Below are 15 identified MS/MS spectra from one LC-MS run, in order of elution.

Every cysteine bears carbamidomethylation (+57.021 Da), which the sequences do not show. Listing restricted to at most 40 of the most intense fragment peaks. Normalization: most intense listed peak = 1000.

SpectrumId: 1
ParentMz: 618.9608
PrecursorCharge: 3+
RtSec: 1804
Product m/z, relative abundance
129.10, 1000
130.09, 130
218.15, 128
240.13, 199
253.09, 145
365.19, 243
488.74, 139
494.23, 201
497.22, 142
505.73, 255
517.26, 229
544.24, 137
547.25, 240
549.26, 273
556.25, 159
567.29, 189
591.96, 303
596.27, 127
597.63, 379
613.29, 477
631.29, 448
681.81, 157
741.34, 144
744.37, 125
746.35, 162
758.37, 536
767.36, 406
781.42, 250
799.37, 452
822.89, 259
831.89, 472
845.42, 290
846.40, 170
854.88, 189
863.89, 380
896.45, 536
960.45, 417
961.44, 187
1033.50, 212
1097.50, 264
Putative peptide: KEGNDTLHDTIHEM[+15.9949]AK [very strong, 99%]
Mass error: +1.5 ppm
Residues the ladder does not order: G3-D5, T6-L7
Ion assignments: y1-H2O 129.10, y1-NH3 130.09, y2 218.15, b2-H2O 240.13, int. HD 253.09, y3 365.19, y4 494.23, b9-NH3++ 497.22, b9++ 505.73, y9-CH4SO++ 517.26, b5 544.24, b10-H2O++ 547.25, y9++ 549.26, b10++ 556.25, y5-CH4SO 567.29, p-CH4SO+++ 597.63, p-NH3+++ 613.29, y5 631.29, b7-NH3 741.34, y6 744.37, b7 758.37, y7-CH4SO 781.42, y14++ 799.37, y15-CH4SO++ 831.89, y7 845.42, b15++ 854.88, y15++ 863.89, y8-CH4SO 896.45, y8 960.45, y9 1097.50

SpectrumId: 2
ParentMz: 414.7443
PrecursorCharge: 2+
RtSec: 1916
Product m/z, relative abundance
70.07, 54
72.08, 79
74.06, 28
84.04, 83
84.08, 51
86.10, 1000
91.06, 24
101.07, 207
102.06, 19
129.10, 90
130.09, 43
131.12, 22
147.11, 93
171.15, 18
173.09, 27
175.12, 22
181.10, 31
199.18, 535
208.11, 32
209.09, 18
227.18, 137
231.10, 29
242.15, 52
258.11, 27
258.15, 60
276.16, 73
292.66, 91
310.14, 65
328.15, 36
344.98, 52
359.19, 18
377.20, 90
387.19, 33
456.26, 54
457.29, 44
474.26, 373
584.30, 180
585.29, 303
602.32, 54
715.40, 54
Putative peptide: LLQPTEK [very strong, 99%]
Mass error: -1.5 ppm
Residues the ladder does not order: none
Ion assignments: Imm-P 70.07, Imm-T 74.06, Imm-E-H2O 84.04, Imm-K-NH3 84.08, Imm-L/I 86.10, Imm-Q 101.07, Imm-E 102.06, y1-H2O 129.10, y1-NH3 130.09, y1 147.11, a2 199.18, b2 227.18, int. TE 231.10, int. LQ 242.15, y2-H2O 258.15, y2 276.16, y5-H2O++ 292.66, int. PTE-H2O 310.14, int. PTE 328.15, y3-H2O 359.19, y3 377.20, y4 474.26, y5-H2O 584.30, y5-NH3 585.29, y5 602.32, y6 715.40

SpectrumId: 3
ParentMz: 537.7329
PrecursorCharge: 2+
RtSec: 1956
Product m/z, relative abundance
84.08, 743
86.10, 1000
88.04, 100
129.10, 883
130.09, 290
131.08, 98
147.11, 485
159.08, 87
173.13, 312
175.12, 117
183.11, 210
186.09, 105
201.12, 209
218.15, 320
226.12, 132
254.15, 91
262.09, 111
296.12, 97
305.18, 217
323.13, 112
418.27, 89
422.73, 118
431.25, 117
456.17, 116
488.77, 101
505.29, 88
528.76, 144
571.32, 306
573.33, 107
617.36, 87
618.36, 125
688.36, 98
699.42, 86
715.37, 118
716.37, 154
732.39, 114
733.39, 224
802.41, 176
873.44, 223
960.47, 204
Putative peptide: GQM[+15.9949]SM[+15.9949]VFDK [strong, 90%]
Mass error: -0.9 ppm
Residues the ladder does not order: G1-Q2, M3-D8
Ion assignments: Imm-K-NH3 84.08, Imm-D 88.04, y1-H2O 129.10, y1-NH3 130.09, y1 147.11, b2 186.09
Probably mixed in: LSANDNQLAK [z=2] - b2 201.12, y2 218.15, y5 573.33, y6 688.36, y7 802.41, y8 873.44, y9 960.47

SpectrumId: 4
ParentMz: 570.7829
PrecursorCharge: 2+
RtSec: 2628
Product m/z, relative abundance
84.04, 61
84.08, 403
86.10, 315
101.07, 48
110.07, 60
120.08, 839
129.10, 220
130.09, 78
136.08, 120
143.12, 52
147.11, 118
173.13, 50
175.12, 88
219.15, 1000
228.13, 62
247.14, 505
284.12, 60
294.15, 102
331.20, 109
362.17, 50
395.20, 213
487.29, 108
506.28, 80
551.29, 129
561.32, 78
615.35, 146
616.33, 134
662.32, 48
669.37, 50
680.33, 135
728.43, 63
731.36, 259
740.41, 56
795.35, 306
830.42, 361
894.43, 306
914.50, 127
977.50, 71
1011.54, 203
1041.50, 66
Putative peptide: VFVDEGVTM[+15.9949]K [very strong, 99%]
Mass error: -1.8 ppm
Residues the ladder does not order: G6-V7
Ion assignments: Imm-E-H2O 84.04, Imm-K-NH3 84.08, Imm-F 120.08, y1-H2O 129.10, y1-NH3 130.09, y1 147.11, a2 219.15, b2 247.14, y2 294.15, y3-CH4SO 331.20, int. FVD 362.17, y3 395.20, y5-CH4SO 487.29, y5 551.29, y6-CH4SO 616.33, y6-H2O 662.32, y6 680.33, y7-CH4SO 731.36, y7 795.35, y8-CH4SO 830.42, y8 894.43, y9-CH4SO 977.50, y9 1041.50

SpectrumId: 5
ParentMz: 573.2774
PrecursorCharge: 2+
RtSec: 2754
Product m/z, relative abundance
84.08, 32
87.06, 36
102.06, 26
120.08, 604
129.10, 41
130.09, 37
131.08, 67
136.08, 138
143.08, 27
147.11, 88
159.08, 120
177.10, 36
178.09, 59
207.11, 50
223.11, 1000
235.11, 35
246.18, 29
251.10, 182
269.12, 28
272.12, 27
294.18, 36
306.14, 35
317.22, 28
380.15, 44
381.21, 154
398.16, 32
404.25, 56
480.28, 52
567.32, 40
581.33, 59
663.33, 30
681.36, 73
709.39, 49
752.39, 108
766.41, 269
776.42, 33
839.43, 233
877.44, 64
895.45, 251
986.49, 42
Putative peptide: SYEGGATVSFK [very strong, 99%]
Mass error: +0.2 ppm
Residues the ladder does not order: S1-Y2, G5-A6
Ion assignments: Imm-K-NH3 84.08, Imm-E 102.06, Imm-F 120.08, y1-H2O 129.10, y1-NH3 130.09, Imm-Y 136.08, y1 147.11, int. SF-CO 207.11, a2 223.11, int. SF 235.11, b2 251.10, y2 294.18, y3 381.21, y4 480.28, y5 581.33, y7 709.39, y8 766.41, y9-H2O 877.44, y9 895.45
Probably mixed in: TGFSANYSAVK [z=2] - b2 159.08, y2 246.18, b3 306.14, y3 317.22, y4 404.25, y5 567.32, y6 681.36, y7 752.39, y8 839.43, y9 986.49

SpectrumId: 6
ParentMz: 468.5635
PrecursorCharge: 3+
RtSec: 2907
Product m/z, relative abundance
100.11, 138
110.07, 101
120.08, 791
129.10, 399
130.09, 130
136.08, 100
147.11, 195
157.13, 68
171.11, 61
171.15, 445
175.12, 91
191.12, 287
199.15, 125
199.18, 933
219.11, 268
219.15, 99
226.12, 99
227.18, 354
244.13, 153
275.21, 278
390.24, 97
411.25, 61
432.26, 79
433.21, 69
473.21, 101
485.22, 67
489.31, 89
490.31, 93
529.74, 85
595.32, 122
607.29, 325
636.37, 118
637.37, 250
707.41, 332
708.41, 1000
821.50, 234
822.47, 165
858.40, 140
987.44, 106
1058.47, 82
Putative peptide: VVFAEGGHPTMMK [very strong, 99%]
Mass error: -3.6 ppm
Residues the ladder does not order: V1-F3, G6-H8, P9-M12
Ion assignments: Imm-H 110.07, Imm-F 120.08, y1-H2O 129.10, y1-NH3 130.09, y1 147.11, a2 171.15, y9-H2O++ 485.22, y10++ 529.74, y5 607.29, y8 858.40, y9 987.44, y10 1058.47
Probably mixed in: LLAFVDKK [z=2] - b2 227.18, y2 275.21, y3 390.24, y4 489.31, y5 636.37, y6 707.41

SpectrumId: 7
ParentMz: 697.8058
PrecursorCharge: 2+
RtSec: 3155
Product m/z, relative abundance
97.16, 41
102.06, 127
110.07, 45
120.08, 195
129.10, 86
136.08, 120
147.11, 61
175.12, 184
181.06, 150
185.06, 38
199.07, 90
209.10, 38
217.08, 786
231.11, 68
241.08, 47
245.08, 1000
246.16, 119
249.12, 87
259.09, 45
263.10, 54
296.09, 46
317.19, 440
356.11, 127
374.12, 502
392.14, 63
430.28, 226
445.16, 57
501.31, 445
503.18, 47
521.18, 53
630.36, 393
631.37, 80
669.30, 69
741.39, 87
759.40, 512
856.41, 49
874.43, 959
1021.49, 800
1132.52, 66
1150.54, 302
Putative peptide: DEEFDEEAIAAR [very strong, 99%]
Mass error: -1.9 ppm
Residues the ladder does not order: D1-E2
Ion assignments: Imm-E 102.06, Imm-F 120.08, y1 175.12, a2 217.08, int. EE-H2O 241.08, b2 245.08, y2 246.16, int. EE 259.09, int. FD 263.10, y3 317.19, b3-H2O 356.11, b3 374.12, int. EFD 392.14, y4 430.28, int. DEEA 445.16, y5 501.31, b4-H2O 503.18, b4 521.18, y6 630.36, y7-H2O 741.39, y7 759.40, y8-H2O 856.41, y8 874.43, y9 1021.49, y10-H2O 1132.52, y10 1150.54

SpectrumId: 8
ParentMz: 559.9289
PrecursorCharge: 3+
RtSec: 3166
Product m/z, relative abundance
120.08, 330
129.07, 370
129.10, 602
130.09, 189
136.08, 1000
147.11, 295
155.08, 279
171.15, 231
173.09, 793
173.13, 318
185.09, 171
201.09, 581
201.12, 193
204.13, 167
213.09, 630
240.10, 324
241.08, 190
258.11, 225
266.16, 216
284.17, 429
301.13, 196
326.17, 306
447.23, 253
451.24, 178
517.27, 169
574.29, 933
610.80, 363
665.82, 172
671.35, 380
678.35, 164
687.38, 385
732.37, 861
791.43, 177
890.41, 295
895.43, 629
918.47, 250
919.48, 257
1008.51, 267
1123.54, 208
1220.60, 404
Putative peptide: AEEQPDLYGDIYHK [very strong, 99%]
Mass error: -2.0 ppm
Residues the ladder does not order: A1-E2, E3-Q4, G9-I11
Ion assignments: y1-H2O 129.10, y1-NH3 130.09, Imm-Y 136.08, y1 147.11, a2 173.09, int. PD-CO 185.09, b2 201.09, int. PD 213.09, int. EQ-H2O 240.10, int. EQ 258.11, y2-H2O 266.16, y2 284.17, int. YH 301.13, int. PDL 326.17, y3 447.23, y10++ 610.80, y11-H2O++ 665.82, y6 732.37, y7 895.43, y8 1008.51, y9 1123.54, y10 1220.60

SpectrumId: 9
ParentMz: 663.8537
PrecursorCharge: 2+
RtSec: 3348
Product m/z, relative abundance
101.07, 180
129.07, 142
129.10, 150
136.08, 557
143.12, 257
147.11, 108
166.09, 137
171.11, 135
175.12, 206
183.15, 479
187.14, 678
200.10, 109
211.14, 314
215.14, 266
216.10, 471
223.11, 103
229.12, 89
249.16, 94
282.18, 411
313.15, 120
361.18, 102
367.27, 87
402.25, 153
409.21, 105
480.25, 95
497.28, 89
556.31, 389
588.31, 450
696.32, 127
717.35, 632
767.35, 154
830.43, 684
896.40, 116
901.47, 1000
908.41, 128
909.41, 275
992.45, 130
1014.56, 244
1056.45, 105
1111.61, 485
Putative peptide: TNPLAIEGEGGIR [very strong, 99%]
Mass error: -0.8 ppm
Residues the ladder does not order: T1-N2, G8-E9, G10-I12
Ion assignments: int. GI-CO 143.12, int. GI 171.11, y1 175.12, int. PL-CO 183.15, int. PL 211.14, b2 216.10, int. PLA 282.18, b3 313.15, y4 402.25, b4-NH3 409.21, b5-NH3 480.25, y11++ 556.31, y6 588.31, y7 717.35, y8 830.43, y9 901.47, y10 1014.56, y11 1111.61

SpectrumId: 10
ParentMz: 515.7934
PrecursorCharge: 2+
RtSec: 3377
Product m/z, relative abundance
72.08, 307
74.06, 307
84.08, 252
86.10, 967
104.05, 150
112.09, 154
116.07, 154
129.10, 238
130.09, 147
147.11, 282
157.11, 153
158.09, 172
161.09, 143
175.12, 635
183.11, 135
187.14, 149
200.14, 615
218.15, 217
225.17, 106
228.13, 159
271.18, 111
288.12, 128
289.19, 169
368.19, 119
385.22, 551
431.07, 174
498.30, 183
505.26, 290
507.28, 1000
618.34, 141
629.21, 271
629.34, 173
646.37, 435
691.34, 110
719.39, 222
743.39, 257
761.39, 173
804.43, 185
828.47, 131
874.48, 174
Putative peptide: RLDIMNLR [very strong, 99%]
Mass error: -3.0 ppm
Residues the ladder does not order: none
Ion assignments: Imm-L/I 86.10, Imm-M 104.05, Imm-R-NH3 112.09, y1-H2O 157.11, y1-NH3 158.09, y1 175.12, int. NL-CO 200.14, int. NL 228.13, y2-NH3 271.18, b3-NH3 368.19, b3 385.22, b4 498.30, p-NH3++ 507.28, b5 629.34, y5 646.37, b6 743.39, y6 761.39, y7 874.48

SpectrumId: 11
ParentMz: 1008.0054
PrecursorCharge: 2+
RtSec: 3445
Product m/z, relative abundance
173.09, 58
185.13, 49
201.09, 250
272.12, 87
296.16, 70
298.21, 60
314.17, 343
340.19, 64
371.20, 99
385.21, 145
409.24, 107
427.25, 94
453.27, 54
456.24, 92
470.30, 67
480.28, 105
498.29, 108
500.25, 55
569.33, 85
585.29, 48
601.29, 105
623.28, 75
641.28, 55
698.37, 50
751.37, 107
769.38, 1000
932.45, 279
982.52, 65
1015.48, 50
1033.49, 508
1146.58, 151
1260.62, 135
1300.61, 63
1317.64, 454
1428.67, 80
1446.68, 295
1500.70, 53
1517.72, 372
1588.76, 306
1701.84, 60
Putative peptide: EALLAAEGNITYPATESHK [very strong, 99%]
Mass error: -2.2 ppm
Residues the ladder does not order: E1-A2, P13-A14, S17-K19
Ion assignments: a2 173.09, int. AL 185.13, b2 201.09, int. AAE 272.12, b3-H2O 296.16, int. ALL 298.21, b3 314.17, y3 371.20, int. LAAE 385.21, b4-H2O 409.24, b4 427.25, a5 470.30, b5-H2O 480.28, b5 498.29, y4 500.25, b6 569.33, y5 601.29, int. PATESH 623.28, b7 698.37, y7-H2O 751.37, y7 769.38, y8 932.45, b10 982.52, y9-H2O 1015.48, y9 1033.49, y10 1146.58, y11 1260.62, y12-NH3 1300.61, y12 1317.64, y13-H2O 1428.67, y13 1446.68, y14-NH3 1500.70, y14 1517.72, y15 1588.76, y16 1701.84

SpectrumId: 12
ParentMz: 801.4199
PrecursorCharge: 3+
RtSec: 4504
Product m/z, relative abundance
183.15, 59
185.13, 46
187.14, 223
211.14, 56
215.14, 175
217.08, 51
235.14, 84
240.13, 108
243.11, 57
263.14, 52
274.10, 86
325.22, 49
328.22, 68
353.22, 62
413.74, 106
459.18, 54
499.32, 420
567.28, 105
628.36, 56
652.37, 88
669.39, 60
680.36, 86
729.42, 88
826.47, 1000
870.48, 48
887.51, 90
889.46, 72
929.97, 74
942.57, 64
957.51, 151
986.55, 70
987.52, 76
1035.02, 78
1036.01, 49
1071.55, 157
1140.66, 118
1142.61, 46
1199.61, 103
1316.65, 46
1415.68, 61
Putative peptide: TLIANGVFAVSEGANMPTEPAAIK at M+1 [strong, 90%]
Residues the ladder does not order: T1-L2, A4-V7, F8-A9, S11-E12, G13-A14, P20-K24
Ion assignments: int. IA 185.13, a2 187.14, b2 215.14, int. SE 217.08, int. PAA 240.13, int. ANG 243.11, int. SEG 274.10, b3 328.22, int. PAAI 353.22, y8++ 413.74, y5 499.32, int. PTEPAA 567.28, y6 628.36, b7-NH3 652.37, b7 669.39, y7 729.42, y8 826.47, b9-NH3 870.48, b9 887.51, y9 957.51, y10 1071.55, y12 1199.61, y14 1415.68

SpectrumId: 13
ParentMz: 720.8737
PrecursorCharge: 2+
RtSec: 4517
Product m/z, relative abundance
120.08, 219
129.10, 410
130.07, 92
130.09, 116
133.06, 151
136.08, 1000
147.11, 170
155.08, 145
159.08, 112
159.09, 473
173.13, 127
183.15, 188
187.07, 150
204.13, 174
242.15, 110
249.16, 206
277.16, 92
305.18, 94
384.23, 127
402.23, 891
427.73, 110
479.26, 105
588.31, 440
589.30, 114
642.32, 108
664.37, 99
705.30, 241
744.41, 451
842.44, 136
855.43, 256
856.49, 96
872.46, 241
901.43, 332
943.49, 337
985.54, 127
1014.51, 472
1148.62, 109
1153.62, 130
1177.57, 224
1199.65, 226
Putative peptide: ATDPITSLYGAFGK [very strong, 99%]
Mass error: +2.2 ppm
Residues the ladder does not order: A1-D3, P4-I5, S7-L8, G10-F12
Ion assignments: Imm-F 120.08, y1-H2O 129.10, y1-NH3 130.09, Imm-Y 136.08, y1 147.11, b2-H2O 155.08, y2 204.13, y5 479.26, y6 642.32, y8 842.44, y9 943.49, y11 1153.62

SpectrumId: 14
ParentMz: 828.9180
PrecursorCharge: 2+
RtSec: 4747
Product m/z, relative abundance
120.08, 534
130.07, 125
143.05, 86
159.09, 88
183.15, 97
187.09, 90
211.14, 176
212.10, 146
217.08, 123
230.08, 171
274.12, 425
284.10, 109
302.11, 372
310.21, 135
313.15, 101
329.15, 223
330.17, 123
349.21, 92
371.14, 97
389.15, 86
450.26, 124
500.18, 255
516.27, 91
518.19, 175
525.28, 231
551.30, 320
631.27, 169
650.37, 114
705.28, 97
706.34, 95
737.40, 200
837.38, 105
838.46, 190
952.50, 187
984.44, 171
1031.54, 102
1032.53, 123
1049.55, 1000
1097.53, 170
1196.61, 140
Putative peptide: SYPLVLFMGDASTAGK [strong, 90%]
Mass error: -0.9 ppm
Residues the ladder does not order: S1-L4, G9-K16
Ion assignments: Imm-F 120.08, y6-H2O 516.27, y8 706.34, y9 837.38, y10 984.44, y11 1097.53, y12 1196.61
Probably mixed in: DWSEIVNDVDNFPNTSVTTTTK [z=3] - b2 302.11, y3 349.21, b3 389.15, y4 450.26, b4 518.19, y5 551.30, b5 631.27, y6 650.37, y7 737.40, y8 838.46, y9 952.50, y10 1049.55

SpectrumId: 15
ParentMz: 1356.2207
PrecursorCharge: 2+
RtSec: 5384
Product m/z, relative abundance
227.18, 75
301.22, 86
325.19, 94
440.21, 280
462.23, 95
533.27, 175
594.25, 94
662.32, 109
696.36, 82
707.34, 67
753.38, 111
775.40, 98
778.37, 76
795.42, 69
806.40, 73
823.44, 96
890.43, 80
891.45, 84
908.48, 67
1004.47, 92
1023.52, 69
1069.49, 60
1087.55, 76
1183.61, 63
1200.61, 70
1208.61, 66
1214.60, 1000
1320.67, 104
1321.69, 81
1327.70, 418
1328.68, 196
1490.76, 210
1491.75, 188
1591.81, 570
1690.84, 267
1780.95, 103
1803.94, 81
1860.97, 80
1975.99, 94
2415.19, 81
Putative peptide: IIAPINDNGLVTYLPLNDLEAWEK [very strong, 99%]
Mass error: +1.9 ppm
Residues the ladder does not order: A3-N8, P15-L16, W22-K24
Ion assignments: b2 227.18, int. PIN 325.19, int. PIND 440.21, y3 462.23, y4 533.27, y5 662.32, y6 775.40, y7 890.43, b9-NH3 891.45, b9 908.48, y8 1004.47, y10 1214.60, y11 1327.70, y12 1490.76, y13 1591.81, y14 1690.84, y15 1803.94, y16 1860.97

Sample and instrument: Sample species: Segatella baroniae B14. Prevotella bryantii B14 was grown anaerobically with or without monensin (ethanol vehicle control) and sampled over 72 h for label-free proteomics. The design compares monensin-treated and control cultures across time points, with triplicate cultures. Sample details: strain: B14; material: cells; medium: M2-B. The protease used was trypsin. For these measurements the instrument was Q Exactive HF and fragmentation was done by HCD.